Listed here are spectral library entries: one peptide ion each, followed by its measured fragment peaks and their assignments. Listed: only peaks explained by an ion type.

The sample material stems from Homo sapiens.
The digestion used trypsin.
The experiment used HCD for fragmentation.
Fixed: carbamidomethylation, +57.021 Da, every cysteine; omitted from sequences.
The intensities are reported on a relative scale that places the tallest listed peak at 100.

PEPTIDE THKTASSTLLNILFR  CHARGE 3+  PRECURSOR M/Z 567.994
110.072	3	immonium H
120.081	15	immonium F
175.119	16	y1+
199.180	3	internal-LL-CO
200.139	4	internal-LN-CO
227.175	3	internal-LL
228.135	16	internal-LN
233.165	2	internal-LF-CO
239.114	20	b2+
261.161	2	internal-LF
305.161	8	y2-NH3+
322.187	22	y2+
341.216	7	internal-LLN
398.702	12	b8-H2O++
418.243	3	y3-NH3+
435.271	38	y3+
450.251	11	b4-H2O+
455.245	8	b9-H2O++
464.248	11	b9++
520.794	3	b10++
548.356	31	y4+
577.817	7	b11++
626.326	4	b6+
645.370	14	y5-NH3+
662.398	100	y5+
695.351	2	b7-H2O+
713.355	3	b7+
758.454	8	y6-NH3+
775.482	66	y6+
796.400	10	b8-H2O+
814.407	16	b8+
888.575	14	y7+
909.479	10	b9-H2O+
927.491	10	b9+
Assignment confidence: 99%

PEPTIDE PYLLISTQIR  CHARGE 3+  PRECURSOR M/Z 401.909
136.076	6	immonium Y
158.093	5	y1-NH3+
161.093	3	internal-ST-CO
171.078	2	internal-ST-H2O
175.120	16	y1+
189.087	2	internal-ST
199.181	6	internal-LL-CO
212.103	1	internal-TQ-H2O
227.176	4	internal-LL
230.115	4	internal-TQ
233.129	25	a2+
249.161	6	internal-YL-CO
250.156	1	y4-H2O++
259.159	3	y4++
261.124	54	b2+
271.177	5	y2-NH3+
277.155	7	internal-YL
288.204	17	y2+
293.670	4	y5-H2O++
299.136	2	internal-STQ-H2O
317.146	2	internal-STQ
374.209	100	b3+
390.239	4	internal-YLL
398.251	2	y3-H2O+
399.237	9	y3-NH3+
416.263	31	y3+
459.298	20	a4+
487.294	40	b4+
499.302	2	y4-H2O+
500.289	1	y4-NH3+
517.312	31	y4+
572.383	3	a5+
586.332	6	y5-H2O+
587.323	4	y5-NH3+
600.378	4	b5+
604.343	61	y5+
717.427	2	y6+
Assignment confidence: 99%

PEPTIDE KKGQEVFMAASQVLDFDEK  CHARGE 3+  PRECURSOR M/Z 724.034
120.081	42	immonium F
129.102	11	b2++
187.086	10	y3-H2O++
216.098	20	internal-SQ
229.118	6	internal-EV
247.143	6	internal-VF
251.121	16	internal-FM-CO
258.145	16	y2-H2O+
276.155	22	y2+
279.116	12	internal-FM
315.165	7	internal-SQV
350.152	8	internal-FMA
391.181	12	y3+
474.754	7	b8++
488.246	6	y8-H2O++
510.271	16	b9++
538.250	30	y4+
545.788	18	b10++
589.307	11	b11++
644.327	7	b12-H2O++
670.387	19	b6+
702.864	10	b13++
766.361	100	y6+
817.453	19	b7+
865.428	68	y7+
948.493	15	b8+
976.460	21	y8-NH3+
993.491	17	y8+
1019.535	21	b9+
1080.520	45	y9+
1090.568	18	b10+
1151.559	25	y10+
1177.603	8	b11+
1222.591	13	y11+
Assignment confidence: 99%

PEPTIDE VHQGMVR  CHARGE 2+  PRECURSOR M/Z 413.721
110.071	24	immonium H
112.086	3	immonium R-NH3
158.092	6	y1-NH3+
175.119	28	y1+
209.139	18	a2+
237.134	39	b2+
257.160	6	y2-NH3+
266.124	11	internal-HQ
274.187	3	y2+
317.127	5	internal-QGM
355.674	2	y6-NH3++
364.186	57	y6++
388.200	2	y3-NH3+
405.227	2	y3+
416.195	2	internal-QGMV
445.221	3	y4-NH3+
454.185	3	internal-HQGM
462.248	42	y4+
553.254	4	b5+
573.279	18	y5-NH3+
590.306	100	y5+
727.365	9	y6+
Assignment confidence: 99%

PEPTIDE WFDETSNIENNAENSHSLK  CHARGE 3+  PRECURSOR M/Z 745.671
102.056	24	immonium E
110.072	14	immonium H
120.081	22	immonium F
129.102	29	y1-H2O+
130.087	15	y1-NH3+
147.113	18	y1+
159.092	100	immonium W
306.160	89	a2+
334.155	23	b2+
347.228	20	y3+
557.268	14	y10++
621.790	16	y11++
685.362	26	y6+
735.353	18	y13++
778.870	26	y14++
814.407	38	y7+
829.394	33	y15++
885.448	32	y8+
893.916	18	y16++
942.919	25	y17-NH3++
951.428	82	y17++
999.487	28	y9+
1024.961	34	y18++
1025.464	48	y18++ 13C
1113.529	48	y10+
1225.549	17	y11-NH3+
1242.573	54	y11+
Assignment confidence: 99%